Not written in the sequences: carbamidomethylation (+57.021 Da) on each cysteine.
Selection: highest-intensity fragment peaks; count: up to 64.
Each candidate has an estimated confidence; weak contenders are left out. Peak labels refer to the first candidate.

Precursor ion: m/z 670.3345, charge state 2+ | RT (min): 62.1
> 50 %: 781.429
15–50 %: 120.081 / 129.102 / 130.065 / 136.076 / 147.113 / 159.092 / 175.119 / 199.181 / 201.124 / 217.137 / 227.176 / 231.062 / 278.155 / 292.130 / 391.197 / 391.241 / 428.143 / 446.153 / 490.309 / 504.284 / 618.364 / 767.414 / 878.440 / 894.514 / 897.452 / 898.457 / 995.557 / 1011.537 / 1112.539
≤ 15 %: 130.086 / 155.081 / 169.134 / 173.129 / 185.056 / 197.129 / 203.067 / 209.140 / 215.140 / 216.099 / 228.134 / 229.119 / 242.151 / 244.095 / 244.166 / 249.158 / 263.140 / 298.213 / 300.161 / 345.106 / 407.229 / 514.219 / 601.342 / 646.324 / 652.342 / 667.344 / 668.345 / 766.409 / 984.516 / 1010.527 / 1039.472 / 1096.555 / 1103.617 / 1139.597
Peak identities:
147.113	y1
278.155	y2
490.309	y4
618.364	y5
781.429	y6
894.514	y7
995.557	y8
231.062	b2
345.106	b3
446.153	b4
129.102	y1-H2O
130.086	y1-NH3
601.342	y5-NH3
428.143	b4-H2O
203.067	a2
504.284	internal-YQIV
136.076	Imm-Y
Sequences that fit:
  DDNTLYQIVMK (prob. 55%)
  DDNTLYQVIMK (prob. 35%)
Another sequence also explains some of the peaks.

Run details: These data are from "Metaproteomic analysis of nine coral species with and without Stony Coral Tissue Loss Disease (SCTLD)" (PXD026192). The sample: organism: Diploria labyrinthiformis; material: coral nubbin (tissue with skeleton). Peptides were generated by digestion with trypsin. The data come from Orbitrap Fusion Lumos.